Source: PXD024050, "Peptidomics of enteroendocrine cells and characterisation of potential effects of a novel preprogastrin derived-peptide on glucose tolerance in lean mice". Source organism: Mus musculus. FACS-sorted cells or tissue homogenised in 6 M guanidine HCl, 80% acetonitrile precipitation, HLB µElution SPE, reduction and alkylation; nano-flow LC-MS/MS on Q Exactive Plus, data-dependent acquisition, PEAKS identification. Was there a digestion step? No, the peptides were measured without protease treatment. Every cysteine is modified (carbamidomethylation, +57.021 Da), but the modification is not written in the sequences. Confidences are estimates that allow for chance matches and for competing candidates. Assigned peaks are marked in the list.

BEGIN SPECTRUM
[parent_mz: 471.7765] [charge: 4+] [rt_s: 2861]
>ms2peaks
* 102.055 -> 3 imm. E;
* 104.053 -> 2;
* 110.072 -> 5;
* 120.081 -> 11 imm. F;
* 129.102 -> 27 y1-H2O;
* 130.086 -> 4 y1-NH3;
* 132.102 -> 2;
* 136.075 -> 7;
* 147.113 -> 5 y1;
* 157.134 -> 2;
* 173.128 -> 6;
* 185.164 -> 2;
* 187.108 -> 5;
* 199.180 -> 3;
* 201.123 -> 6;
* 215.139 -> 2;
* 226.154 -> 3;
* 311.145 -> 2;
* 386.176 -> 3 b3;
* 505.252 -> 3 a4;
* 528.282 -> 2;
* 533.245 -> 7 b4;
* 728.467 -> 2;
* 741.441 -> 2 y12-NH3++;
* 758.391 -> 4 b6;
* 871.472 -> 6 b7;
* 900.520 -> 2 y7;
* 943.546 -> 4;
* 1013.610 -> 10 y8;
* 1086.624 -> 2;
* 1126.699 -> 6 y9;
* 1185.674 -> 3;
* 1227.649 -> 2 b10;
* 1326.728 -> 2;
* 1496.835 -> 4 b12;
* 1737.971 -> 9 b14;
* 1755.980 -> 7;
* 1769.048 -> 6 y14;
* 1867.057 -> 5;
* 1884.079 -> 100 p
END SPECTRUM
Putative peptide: DNRFPKILENLRLQK (0.99)
Chemical formula: C84H142N26O23
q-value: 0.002
Source protein: Creatine kinase U-type, mitochondrial (Ckmt1, P30275)
Position in protein: 339-353
Species: Mus musculus
Measured neutral mass: 1883.077 Da